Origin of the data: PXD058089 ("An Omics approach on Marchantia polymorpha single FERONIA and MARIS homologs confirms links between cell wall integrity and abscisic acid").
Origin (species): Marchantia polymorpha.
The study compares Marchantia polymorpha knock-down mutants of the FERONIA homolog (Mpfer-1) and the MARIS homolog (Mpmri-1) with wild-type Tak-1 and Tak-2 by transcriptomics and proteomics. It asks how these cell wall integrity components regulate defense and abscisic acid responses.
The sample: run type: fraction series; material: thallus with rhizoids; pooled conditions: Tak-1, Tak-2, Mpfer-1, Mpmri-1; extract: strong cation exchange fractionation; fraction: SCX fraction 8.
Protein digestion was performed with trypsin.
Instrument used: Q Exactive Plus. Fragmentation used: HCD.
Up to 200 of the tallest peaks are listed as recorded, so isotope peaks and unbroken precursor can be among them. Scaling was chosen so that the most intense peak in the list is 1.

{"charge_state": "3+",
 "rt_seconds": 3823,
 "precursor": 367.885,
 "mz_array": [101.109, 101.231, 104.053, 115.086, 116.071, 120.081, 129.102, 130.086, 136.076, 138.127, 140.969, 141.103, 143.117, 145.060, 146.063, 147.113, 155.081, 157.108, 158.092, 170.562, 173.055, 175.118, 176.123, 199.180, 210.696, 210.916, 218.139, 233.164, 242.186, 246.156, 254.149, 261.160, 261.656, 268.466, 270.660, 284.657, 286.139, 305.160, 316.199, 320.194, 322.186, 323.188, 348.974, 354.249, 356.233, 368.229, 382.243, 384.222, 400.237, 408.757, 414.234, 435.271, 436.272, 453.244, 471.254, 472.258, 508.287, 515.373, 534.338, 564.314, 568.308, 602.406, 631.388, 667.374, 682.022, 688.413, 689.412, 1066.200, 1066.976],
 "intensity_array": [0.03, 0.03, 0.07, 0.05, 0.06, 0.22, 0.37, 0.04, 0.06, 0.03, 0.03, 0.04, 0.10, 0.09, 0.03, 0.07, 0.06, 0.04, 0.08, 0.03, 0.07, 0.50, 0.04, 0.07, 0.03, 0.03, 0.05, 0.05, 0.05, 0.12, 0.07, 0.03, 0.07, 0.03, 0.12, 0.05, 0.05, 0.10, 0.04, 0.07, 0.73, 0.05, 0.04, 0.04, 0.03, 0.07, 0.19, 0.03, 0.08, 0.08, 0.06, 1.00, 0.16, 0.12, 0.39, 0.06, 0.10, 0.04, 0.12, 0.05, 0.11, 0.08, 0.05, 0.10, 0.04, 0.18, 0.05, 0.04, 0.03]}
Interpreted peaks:
- 175.118: y1 +R
- 322.186: y2 +F
- 435.271: y3 +L
- 218.139: y3(2+)
- 534.338: y4 +V
- 631.388: y5 +P
- 316.199: y5(2+)
- 688.413: y6 +G
- 408.757: y7(2+) +K
- 173.055: b2 +DG
- 286.139: b3 +I
- 414.234: b4 +K
- 471.254: b5 +G
- 568.308: b6 +P
- 284.657: b6(2+)
- 667.374: b7 +V
- 157.108: y1-H2O
- 158.092: y1-NH3
- 305.160: y2-NH3
- 453.244: b5-H2O
- 145.060: a2
- 155.081: int(GP)
- 233.164: int(LF-CO)
- 242.186: int(IK)
- 254.149: int(GPV)
- 261.160: int(LF)
- 382.243: int(KGPV)
- 120.081: Imm-F
- 176.123: y1 isotope
- 323.188: y2 isotope
- 436.272: y3 isotope
- 472.258: b5 isotope
- 689.412: y6 isotope
Assignment: DGIKGPVLFR (confident, 99%)
Modifications: none | Monoisotopic mass: 1100.6342 Da | Backbone bonds with an ion: 8 of 9 | Order taken from the database: D1-G2